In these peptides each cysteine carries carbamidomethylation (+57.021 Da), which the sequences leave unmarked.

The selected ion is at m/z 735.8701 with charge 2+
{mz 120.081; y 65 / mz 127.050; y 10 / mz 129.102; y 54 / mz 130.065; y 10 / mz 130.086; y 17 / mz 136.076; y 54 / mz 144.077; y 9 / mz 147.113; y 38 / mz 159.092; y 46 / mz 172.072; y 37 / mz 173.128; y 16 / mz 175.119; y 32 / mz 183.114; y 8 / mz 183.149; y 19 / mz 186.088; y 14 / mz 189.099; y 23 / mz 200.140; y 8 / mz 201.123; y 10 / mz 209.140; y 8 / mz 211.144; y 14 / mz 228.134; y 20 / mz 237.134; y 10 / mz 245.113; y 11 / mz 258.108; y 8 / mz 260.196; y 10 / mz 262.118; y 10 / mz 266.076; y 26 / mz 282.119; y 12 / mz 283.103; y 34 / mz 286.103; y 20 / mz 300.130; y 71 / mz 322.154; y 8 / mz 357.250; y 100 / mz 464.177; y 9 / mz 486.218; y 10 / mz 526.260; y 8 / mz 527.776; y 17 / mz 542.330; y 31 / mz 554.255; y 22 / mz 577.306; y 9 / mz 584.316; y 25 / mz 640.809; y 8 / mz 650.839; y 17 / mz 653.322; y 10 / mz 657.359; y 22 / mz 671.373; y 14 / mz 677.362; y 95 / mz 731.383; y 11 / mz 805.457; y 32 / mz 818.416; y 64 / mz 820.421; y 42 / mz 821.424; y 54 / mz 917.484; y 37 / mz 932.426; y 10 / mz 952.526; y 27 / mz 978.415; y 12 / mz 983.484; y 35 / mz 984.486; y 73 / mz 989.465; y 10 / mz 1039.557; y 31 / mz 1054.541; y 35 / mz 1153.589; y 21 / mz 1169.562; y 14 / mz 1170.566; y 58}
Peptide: DSTIHVSFPSAPGR - 99%
Mods: none
Formula: C64H99N19O21
Matched intensity: 25%
Bond coverage: 7 of 13
Observed mass: 1469.726 Da
Labelled peaks:
984.486: b9
120.081: Imm-F
818.416: y8
917.484: y9
1054.541: y10
175.119: y1
584.316: y6
554.255: b5
286.103: b3-H2O
527.776: y10²⁺
731.383: y7
653.322: b6
526.260: a5

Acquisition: Experimental condition: organism: Metallosphaera javensis and Candidatus Micrarchaeota ARM-1; material: whole cells; treatment: co-culture with symbiont ARM-1. The enzyme used for digestion was trypsin. Setup: Orbitrap Exploris 480, HCD.